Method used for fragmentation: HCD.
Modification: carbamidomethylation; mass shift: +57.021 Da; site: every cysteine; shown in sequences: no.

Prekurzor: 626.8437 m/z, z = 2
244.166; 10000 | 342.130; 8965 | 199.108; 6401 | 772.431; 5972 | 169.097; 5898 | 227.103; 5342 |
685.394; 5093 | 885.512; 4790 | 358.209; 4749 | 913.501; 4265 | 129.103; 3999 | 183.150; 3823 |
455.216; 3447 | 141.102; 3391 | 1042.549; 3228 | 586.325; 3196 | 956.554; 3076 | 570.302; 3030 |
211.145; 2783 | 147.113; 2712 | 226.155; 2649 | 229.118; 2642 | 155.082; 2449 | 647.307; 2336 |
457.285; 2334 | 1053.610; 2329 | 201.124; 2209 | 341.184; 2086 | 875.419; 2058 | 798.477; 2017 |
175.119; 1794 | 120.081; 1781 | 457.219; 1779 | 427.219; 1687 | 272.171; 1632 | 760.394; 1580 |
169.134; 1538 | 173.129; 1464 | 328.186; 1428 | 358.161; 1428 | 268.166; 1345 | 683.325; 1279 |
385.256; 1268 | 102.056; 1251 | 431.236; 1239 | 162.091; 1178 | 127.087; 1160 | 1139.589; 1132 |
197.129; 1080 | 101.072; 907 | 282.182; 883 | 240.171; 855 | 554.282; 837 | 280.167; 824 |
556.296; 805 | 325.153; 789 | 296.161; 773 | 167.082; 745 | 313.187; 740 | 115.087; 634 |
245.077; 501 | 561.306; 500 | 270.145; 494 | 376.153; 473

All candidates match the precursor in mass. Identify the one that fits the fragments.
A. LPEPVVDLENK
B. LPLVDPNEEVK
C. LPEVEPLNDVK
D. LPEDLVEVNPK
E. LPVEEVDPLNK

Answer: D (LPEDLVEVNPK).

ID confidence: 0.99
Peak identities: 244.166 y2 | 342.130 PED internal | 685.394 y6 | 358.209 y3 | 913.501 y8 | 129.103 y1-H2O | 183.150 a2 | 455.216 b4 | 1042.549 y9 | 586.325 y5 | 570.302 y10++ | 211.145 b2 | 147.113 y1 | 226.155 y2-H2O | 457.285 y4 | 341.184 y3-NH3 | 798.477 y7 | 427.219 a4 | 328.186 DLV internal | 358.161 EDL internal | 683.325 PEDLVE internal | 102.056 immonium E | 1139.589 y10 | 554.282 PEDLV internal